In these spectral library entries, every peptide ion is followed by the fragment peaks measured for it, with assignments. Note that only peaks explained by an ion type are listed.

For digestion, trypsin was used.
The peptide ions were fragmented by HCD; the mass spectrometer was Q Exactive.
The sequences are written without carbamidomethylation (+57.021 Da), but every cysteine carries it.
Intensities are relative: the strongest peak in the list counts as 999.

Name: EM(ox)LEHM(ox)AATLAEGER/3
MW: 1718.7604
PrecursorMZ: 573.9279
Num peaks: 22
110.072 263 imm(H)
158.092 111 y1-NH3
175.119 510 y1
213.087 97 b2-CH4SO
259.074 232 b2-H2O
344.154 101 y3-NH3
361.186 447 y3
380.194 77 internal-LEH
393.153 186 b6-H2O^2
428.668 78 b7-H2O^2
472.213 112 y4-H2O
490.224 438 y4
561.262 999 y5
638.262 136 b5-H2O
674.346 349 y6
775.395 499 y7
785.291 119 b6-H2O
846.433 130 y8
856.333 110 b7-H2O
917.464 89 y9
927.375 102 b8-H2O
1028.407 112 b9-H2O
Confidence in the match: very high

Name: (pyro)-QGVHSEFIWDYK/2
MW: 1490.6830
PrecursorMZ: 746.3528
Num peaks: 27
110.071 548 imm(H)
120.081 321 imm(F)
129.102 592 y1-H2O
130.086 378 y1-NH3
136.076 702 imm(Y)
147.113 641 y1
159.092 229 imm(W)
225.098 103 internal-HS
261.160 93 internal-FI
292.164 112 y2-H2O
302.112 117 internal-WD
310.175 999 y2
364.151 88 internal-SEF
425.202 240 y3
464.226 145 a5
492.221 223 b5
603.254 127 b6-H2O
603.781 140 y9-H2O^2
611.281 189 y4
612.791 109 y9^2
621.261 413 b6
724.370 86 y5
768.330 758 b7
881.417 553 b8
1000.489 94 y7
1087.504 233 y8
1182.525 406 b10
Confidence in the match: very high

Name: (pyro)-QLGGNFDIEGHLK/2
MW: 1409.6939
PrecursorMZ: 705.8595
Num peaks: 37
110.071 275 imm(H)
115.050 224 internal-GG
120.081 454 imm(F)
129.102 519 y1-H2O
130.087 215 y1-NH3
147.113 295 y1
172.071 138 internal-GN
195.088 153 internal-GH
197.128 398 a2
201.124 101 internal-DI-CO
207.112 92 b2-H2O
225.123 428 b2
229.093 999 internal-GGN
229.117 101 internal-DI
234.123 133 internal-NF-CO
251.150 144 internal-HL
254.150 233 a3
260.196 289 y2
262.120 108 internal-NF
282.144 350 b3
308.171 162 internal-GHL
311.170 194 a4
324.130 164 internal-EGH
339.164 320 b4
397.255 166 y3
437.213 222 internal-IEGH
453.209 468 b5
454.277 488 y4
565.308 196 y5-H2O
583.320 604 y5
600.279 334 b6
696.404 719 y6
698.273 127 b7-NH3
811.430 872 y7
940.489 131 y8-H2O
958.501 526 y8
1072.537 129 y9
Confidence in the match: high